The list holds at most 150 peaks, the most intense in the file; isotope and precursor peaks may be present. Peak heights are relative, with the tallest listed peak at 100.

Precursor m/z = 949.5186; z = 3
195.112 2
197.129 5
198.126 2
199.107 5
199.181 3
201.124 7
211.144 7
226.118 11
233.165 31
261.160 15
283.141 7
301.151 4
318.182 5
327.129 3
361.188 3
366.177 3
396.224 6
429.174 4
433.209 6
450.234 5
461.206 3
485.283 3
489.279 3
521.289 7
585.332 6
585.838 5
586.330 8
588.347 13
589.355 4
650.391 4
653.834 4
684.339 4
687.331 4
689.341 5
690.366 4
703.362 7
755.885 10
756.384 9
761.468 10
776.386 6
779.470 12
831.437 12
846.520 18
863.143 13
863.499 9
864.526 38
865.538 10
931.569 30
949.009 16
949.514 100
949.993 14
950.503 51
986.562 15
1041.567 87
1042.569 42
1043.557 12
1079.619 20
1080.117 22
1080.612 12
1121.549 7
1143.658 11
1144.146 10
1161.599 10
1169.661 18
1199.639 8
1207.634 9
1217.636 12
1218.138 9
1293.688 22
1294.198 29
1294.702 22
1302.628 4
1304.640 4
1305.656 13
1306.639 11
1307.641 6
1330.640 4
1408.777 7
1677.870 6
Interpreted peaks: 489.279 (y4), 588.347 (y5 +V), 703.362 (y6 +D), 831.437 (y7 +Q), 1041.567 (y9 +PI), 521.289 (y9²⁺), 1169.661 (y10 +K), 585.332 (y10²⁺), 863.499 (y15²⁺), 986.562 (y17²⁺ +FV), 1079.619 (y19²⁺ +SV), 1143.658 (y20²⁺ +Q), 1293.688 (y23²⁺ +GDQ), 261.160 (b2 +FL), 318.182 (b3 +G), 433.209 (b4 +D), 1121.549 (b10), 1677.870 (b15), 233.165 (a2), 949.514 (p³⁺), 201.124 (int(SL)), 211.144 (int(PI)), 283.141 (int(VNS-H2O)), 301.151 (int(VNS)), 429.174 (int(GDQQ)), 585.838 (y10²⁺ 13C), 589.355 (y5 13C), 1042.569 (y9 13C), 1080.117 (y19²⁺ 13C), 1080.612 (y19²⁺ 13C2), 1294.198 (y23²⁺ 13C), 1294.702 (y23²⁺ 13C2)
Proposed peptide: FLGDQQSVFVSKDLLKPIQDVNSLR (prob. 0.99)
Formula: C128H208N34O39 | Mass error: +0.1 ppm | Explained intensity: 56% | Bond coverage: 13 of 24 | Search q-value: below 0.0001 | Protein's organism: Mus musculus | Observed mass: 2845.534 Da

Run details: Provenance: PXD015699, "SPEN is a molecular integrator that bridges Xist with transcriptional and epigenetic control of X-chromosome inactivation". The sample analysed here came from Mus musculus. The proteins had been digested by trypsin. Run on Q Exactive HF-X, fragmented with HCD.